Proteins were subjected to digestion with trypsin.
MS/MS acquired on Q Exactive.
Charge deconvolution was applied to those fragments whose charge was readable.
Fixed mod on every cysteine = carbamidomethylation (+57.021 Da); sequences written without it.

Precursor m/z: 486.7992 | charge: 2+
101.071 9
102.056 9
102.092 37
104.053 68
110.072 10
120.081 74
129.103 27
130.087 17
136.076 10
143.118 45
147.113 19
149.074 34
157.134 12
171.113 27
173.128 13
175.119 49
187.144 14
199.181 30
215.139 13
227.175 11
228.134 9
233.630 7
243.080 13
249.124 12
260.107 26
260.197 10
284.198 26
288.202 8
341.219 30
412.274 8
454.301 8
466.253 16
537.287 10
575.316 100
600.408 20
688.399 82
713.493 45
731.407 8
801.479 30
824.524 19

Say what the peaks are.
101.071 Q immonium; 104.053 M immonium; 129.103 y1-18; 130.087 y1-17; 147.113 y1; 243.080 b2-17; 260.107 b2; 260.197 y2; 341.219 internal QLV; 454.301 internal LVQL; 600.408 y5; 713.493 y6; 824.524 y7-17

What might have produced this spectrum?
MQLVQLLK (98%)